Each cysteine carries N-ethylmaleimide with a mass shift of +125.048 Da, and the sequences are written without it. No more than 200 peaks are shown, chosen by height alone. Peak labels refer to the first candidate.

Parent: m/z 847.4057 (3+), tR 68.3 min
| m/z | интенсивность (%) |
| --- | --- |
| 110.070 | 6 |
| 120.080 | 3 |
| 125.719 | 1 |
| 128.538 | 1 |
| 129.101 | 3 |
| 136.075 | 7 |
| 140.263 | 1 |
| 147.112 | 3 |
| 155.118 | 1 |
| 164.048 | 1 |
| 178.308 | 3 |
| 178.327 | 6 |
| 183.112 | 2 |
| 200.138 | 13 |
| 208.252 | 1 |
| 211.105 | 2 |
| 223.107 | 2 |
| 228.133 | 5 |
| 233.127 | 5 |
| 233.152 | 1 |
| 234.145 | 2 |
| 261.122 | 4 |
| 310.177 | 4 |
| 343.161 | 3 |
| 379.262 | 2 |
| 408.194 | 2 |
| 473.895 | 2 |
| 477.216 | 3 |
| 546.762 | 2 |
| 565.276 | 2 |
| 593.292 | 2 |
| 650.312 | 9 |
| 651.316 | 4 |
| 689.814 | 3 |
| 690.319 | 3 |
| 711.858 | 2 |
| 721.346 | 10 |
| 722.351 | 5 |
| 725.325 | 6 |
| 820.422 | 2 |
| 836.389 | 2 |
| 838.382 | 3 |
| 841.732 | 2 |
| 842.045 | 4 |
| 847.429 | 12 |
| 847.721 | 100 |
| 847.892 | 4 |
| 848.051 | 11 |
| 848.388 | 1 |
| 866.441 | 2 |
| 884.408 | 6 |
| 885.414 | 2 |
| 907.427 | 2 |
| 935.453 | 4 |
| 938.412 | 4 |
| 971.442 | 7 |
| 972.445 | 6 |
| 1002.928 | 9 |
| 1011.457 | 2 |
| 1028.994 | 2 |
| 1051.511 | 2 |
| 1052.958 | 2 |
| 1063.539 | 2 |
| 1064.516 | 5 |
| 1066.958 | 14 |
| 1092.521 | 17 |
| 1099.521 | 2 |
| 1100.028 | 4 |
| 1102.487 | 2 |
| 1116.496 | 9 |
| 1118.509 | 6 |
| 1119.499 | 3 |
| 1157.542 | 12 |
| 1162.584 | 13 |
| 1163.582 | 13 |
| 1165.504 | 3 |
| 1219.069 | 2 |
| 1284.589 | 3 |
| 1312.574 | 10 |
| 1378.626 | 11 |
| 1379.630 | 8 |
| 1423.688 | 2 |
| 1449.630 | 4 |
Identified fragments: y1 (147.112), y2 (234.145), y6 (593.292), y7 (650.312), y8 (721.346), y9 (884.408), y10 (971.442), y11 (1118.509), y13 (1378.626), y13²⁺ (689.814), y17²⁺ (907.427), y21²⁺ (1099.521), b2 (228.133), b3 (343.161), b9 (935.453), b11 (1162.584), b13²⁺ (711.858), y1-H2O (129.101), y10-H2O²⁺ (477.216), b2-NH3 (211.105), a2 (200.138), precursor-NH3³⁺ (841.732), int(PY-CO) (233.127), int(PY) (261.122), int(PYF) (408.194), imm(H) (110.070), imm(F) (120.080), imm(Y) (136.075), y7 isotope (651.316), y13²⁺ isotope (690.319), y8 isotope (722.351), y9 isotope (885.414), y10 isotope (972.445), y21²⁺ isotope (1100.028), b11 isotope (1163.582), y13 isotope (1379.630)
Best match: NLDAALEAHQVPYFSYAGSSNASK
Reliability: 0.99
Elemental formula: C112H166N30O38
Calculated monoisotopic mass: 2539.1979 Da
Precursor error: -1.0 ppm
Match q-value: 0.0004

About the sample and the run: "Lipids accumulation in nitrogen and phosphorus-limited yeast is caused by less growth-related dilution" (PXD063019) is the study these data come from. Species in the dataset: Yarrowia lipolytica and Rhodotorula toruloides. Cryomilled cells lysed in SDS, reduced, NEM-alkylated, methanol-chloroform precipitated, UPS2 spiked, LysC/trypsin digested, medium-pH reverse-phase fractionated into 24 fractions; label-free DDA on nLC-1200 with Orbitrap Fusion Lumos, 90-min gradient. Recorded for this sample: strain: IFO0880; material: cells; method: label-free data-dependent acquisition, Orbitrap Fusion Lumos. Protease: trypsin. The spectra were recorded with HCD fragmentation.